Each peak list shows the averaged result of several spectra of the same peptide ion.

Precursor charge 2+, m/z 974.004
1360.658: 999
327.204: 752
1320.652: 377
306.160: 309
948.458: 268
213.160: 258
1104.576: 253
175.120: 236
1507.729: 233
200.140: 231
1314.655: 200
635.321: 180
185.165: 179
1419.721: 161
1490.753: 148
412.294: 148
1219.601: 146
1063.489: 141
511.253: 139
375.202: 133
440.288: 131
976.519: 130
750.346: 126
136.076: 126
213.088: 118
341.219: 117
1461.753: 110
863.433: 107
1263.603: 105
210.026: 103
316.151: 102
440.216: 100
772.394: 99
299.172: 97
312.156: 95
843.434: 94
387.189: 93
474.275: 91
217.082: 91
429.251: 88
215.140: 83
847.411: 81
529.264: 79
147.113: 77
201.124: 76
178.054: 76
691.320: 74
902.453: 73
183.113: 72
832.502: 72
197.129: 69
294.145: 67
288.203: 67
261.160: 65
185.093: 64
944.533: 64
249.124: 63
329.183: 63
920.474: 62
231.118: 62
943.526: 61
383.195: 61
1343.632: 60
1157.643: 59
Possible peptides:
1) VLNIFPSIDTGVC(cam)AAS(fo)VR - almost certain
Monoisotopic mass: 1945.9931 Da; Order taken from the database: V1-L2, S7-I8, G11-V12, C13-V17
What each peak is: 1360.658 y13; 327.204 b3; 948.458 y9; 213.160 b2; 175.120 y1; 1507.729 y14; 185.165 a2; 412.294 a4; 1063.489 y10; 375.202 internal NIF; 440.288 b4; 341.219 internal LNI; 1263.603 y12; 316.151 internal SID; 387.189 internal IDTG; 217.082 internal DT; 847.411 y8; 201.124 internal SI; 691.320 y6; 183.113 internal SI-H2O; 261.160 internal IF; 185.093 internal PS; 1343.632 y13-NH3

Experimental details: Organism: Escherichia coli. The technique used to fragment the peptides was HCD.